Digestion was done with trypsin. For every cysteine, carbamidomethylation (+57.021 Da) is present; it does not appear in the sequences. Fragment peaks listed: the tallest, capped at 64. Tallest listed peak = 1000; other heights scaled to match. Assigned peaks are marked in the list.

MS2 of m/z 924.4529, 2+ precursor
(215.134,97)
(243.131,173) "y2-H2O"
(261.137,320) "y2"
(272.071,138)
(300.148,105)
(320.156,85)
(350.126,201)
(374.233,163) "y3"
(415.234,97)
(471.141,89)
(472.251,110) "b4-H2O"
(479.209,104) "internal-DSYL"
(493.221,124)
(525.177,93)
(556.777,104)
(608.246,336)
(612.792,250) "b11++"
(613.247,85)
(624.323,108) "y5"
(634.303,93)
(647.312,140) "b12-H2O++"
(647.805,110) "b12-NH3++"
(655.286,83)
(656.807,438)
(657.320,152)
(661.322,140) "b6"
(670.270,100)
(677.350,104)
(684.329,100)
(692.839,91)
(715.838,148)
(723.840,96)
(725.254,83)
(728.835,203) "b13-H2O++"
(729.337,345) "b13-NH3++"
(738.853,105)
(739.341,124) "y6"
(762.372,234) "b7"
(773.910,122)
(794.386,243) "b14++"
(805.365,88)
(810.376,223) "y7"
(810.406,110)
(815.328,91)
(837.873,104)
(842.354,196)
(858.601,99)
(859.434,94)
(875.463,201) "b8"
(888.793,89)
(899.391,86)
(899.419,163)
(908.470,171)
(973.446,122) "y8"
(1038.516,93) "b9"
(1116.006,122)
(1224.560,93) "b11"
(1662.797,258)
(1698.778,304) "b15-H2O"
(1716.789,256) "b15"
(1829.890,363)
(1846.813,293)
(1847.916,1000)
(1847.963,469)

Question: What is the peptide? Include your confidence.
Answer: DVFKGNTLYADSYLEI
How sure: secure, 99%

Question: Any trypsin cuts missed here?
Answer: The peptide has 1, after K4.

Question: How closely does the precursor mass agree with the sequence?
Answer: From the calculated m/z, 924.4567, an error of -4.1 ppm follows.

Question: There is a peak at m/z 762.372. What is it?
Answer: m/z 762.372, ion b7, the first 7 residues (DVFKGNT), charge 1+.

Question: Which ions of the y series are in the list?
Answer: y2, y3, y5, y6, y7 and y8.